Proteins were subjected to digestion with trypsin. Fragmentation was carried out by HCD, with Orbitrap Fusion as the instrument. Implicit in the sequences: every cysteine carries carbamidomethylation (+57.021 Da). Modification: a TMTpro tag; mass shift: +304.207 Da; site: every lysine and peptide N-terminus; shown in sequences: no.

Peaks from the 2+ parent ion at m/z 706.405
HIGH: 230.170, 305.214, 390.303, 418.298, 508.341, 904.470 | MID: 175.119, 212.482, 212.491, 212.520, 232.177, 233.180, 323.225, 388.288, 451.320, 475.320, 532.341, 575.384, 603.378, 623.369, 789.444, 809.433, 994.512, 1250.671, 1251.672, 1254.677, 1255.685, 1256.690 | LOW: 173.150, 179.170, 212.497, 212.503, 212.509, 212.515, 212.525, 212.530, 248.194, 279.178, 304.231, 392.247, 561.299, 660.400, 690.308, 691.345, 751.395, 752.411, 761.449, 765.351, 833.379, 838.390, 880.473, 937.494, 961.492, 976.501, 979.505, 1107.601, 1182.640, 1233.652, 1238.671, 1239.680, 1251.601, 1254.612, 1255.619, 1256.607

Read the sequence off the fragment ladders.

The precursor at m/z 706.405 with charge 2+ has a neutral mass of 1410.795 Da.

y-ion series, C-terminus onward, starting at 19.018 (water plus a proton):
y1 451.320: +432.302 = K(+304.21)
y2 508.341: +57.021 = G
y3 623.369: +115.028 = D
y4 752.411: +129.042 = E
y5 809.433: +57.022 = G
y6 880.473: +71.040 = A
y7 937.494: +57.021 = G
y8 994.512: +57.018 = G
Remainder from the last y ion to MH+: 417.29 = L/I with the terminal +304.21

Start at 1.007 (a proton) and follow the b series from the N-terminus:
b1 418.298: +417.291 = L/I with the terminal +304.21
b2 475.320: +57.022 = G
b3 532.341: +57.021 = G
b4 603.378: +71.037 = A
b5 660.400: +57.022 = G
b6 789.444: +129.044 = E
b7 904.470: +115.026 = D
b8 961.492: +57.022 = G
Between the last b ion and the whole peptide (MH+ - H2O): 432.30 = K(+304.21)

Answer: the peptide is LGGAGEDGK, with calculated mass 1410.796 Da. Telling L from I takes more than these masses.

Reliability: very strong, 99%
Annotation:
451.320  y1+
508.341  y2+
623.369  y3+
752.411  y4+
809.433  y5+
880.473  y6+
937.494  y7+
994.512  y8+
418.298  b1+
475.320  b2+
532.341  b3+
603.378  b4+
660.400  b5+
789.444  b6+
904.470  b7+
961.492  b8+
976.501  y8-H2O+
390.303  a1+
575.384  a4+
761.449  a6+
305.214  intact tag